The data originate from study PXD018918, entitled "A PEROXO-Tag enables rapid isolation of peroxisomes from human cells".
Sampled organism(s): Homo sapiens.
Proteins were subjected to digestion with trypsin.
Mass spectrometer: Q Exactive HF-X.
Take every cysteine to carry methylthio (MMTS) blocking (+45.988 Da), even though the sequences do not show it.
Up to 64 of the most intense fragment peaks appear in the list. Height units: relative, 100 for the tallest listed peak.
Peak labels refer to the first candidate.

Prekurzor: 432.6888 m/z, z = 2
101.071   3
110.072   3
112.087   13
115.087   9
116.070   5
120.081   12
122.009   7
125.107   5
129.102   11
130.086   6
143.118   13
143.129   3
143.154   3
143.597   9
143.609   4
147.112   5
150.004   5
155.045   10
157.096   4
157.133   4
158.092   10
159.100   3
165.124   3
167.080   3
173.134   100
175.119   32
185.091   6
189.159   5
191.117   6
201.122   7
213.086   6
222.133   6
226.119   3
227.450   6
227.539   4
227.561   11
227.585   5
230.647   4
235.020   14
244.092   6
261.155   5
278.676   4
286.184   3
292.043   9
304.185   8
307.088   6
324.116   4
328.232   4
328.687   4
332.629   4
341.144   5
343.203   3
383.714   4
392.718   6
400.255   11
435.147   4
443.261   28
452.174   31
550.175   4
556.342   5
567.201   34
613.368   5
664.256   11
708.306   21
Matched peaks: y1+ (175.119) | y2+ (324.116) | y3+ (452.174) | y4+ (567.201) | y5+ (664.256) | y5++ (332.629) | b2+ (201.122) | y1-NH3+ (158.092) | y2-NH3+ (307.088) | y3-NH3+ (435.147) | y4-NH3+ (550.175) | int PDQ (341.144) | immonium Q (101.071) | immonium R-NH3 (112.087)
Ranking:
* LSPDQCR (prob. 98%)
Calculated mass: 863.3630 Da
Precursor error: +0.1 ppm
Explained intensity: 28%
Source protein: Acylamino-acid-releasing enzyme (APEH, P13798)
Measured neutral mass: 863.363 Da